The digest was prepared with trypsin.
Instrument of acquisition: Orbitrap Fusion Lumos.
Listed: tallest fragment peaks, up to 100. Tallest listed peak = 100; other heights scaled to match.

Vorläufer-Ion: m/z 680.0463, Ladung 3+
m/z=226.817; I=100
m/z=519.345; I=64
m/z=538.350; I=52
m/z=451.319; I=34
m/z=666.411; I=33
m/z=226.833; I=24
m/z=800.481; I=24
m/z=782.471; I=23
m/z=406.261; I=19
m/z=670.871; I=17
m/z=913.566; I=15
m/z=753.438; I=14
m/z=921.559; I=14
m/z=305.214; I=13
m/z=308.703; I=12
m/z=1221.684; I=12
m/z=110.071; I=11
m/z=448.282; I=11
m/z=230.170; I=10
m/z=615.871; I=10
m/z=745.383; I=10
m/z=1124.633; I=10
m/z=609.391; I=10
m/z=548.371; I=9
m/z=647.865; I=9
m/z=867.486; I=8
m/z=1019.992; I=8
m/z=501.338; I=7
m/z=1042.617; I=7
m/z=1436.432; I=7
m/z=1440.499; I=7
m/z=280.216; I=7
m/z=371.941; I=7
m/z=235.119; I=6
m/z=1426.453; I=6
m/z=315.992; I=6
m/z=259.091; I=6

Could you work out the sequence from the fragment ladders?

Since the precursor at m/z 680.0463 has charge 3+, its neutral mass is 2037.117 Da.

y ladder from the C-terminus, baseline water + proton = 19.018:
y1 451.319: +432.301 = K(+304.21)
y2 538.350: +87.031 = S
y3 609.391: +71.041 = A
y4 666.411: +57.020 = G
y5 753.438: +87.027 = S
y6 867.486: +114.048 = N
The whole peptide (MH+) lies 1170.64 above the last y ion, matching an unassigned stretch

Take a proton (1.007) as the start and read the b series from the N-terminus:
b1 406.261: +405.254 = T with the terminal +304.21
b2 519.345: +113.084 = L/I
b(n) 800.481: +281.136 = an unassigned stretch
b(n) 913.566: +113.085 = L/I
b(n) 1042.617: +129.051 = E

Joining the ladders at b 1042.617 and y 867.486: 129.03 = E

These singly charged ions give only part of the sequence: [+304.2071]-TL{281.136}LEENSGASK[+304.2071]. Leu and Ile weigh the same, so both are written L.

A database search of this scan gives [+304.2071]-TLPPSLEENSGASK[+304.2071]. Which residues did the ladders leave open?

281.136 = PPS (calculated 281.138)
Whole peptide: calculated 2037.124 Da, measured 2037.117.

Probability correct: 99%
Matched peaks:
- internal EE, 259.091
- cleaved tag, 305.214
- b1, 406.261
- y1, 451.319
- b2-H2O, 501.338
- b2, 519.345
- y2, 538.350
- y3, 609.391
- y4, 666.411
- y5, 753.438
- b5-H2O, 782.471
- b5, 800.481
- y6, 867.486
- b6, 913.566
- b7, 1042.617